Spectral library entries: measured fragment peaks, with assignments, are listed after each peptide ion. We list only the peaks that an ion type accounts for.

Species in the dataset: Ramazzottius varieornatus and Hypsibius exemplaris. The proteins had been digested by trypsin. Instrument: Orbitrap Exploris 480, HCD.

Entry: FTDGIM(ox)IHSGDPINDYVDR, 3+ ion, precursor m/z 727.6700
175.119 195 y1
221.129 902 a2
231.113 123 b2-H2O
249.122 279 b2
286.143 73 int. DGI
318.147 72 int. GIM(ox)
346.141 65 b3-H2O
389.218 73 y3
397.147 104 int. HSGD
433.177 129 int. DGIM(ox)
496.243 100 y8^2+
552.273 312 y4
667.309 97 y5
781.349 565 y6
824.382 145 y14^2+
877.435 94 y16-CH4SO^2+
909.431 161 y16^2+
909.926 219 y16^2+ M+1
934.945 270 y17-CH4SO^2+
966.944 359 y17^2+
967.449 538 y17^2+ M+1
985.470 161 y18-CH4SO^2+
991.488 999 y8
1008.477 69 y18-H2O^2+
1008.967 109 y18-NH3^2+
1017.476 185 y18^2+
1163.541 185 y10
1190.516 84 b11
1250.570 466 y11
1387.622 226 y12
1500.705 91 y13
Chance of being right: 99%

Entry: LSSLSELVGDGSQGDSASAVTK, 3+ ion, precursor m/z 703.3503
173.129 187 a2
201.124 158 b2
213.159 65 int. LV
248.161 297 y2
270.147 191 b3-H2O
330.166 213 int. LSE
347.229 94 y3
473.239 120 y10-H2O^2+
473.734 67 y10-NH3^2+
505.299 215 y5
576.335 108 y6
599.311 113 b6-H2O
617.314 80 b6
631.283 92 y14-H2O^2+
663.370 258 y7
689.832 139 y15^2+
712.390 118 b7-H2O
778.391 191 y8
811.458 66 b8-H2O
817.420 62 y9-H2O
835.419 999 y9
945.481 73 y10-H2O
946.447 209 y10-NH3
963.480 206 y10
1107.541 135 y12
1279.588 203 y14
Chance of being right: 99%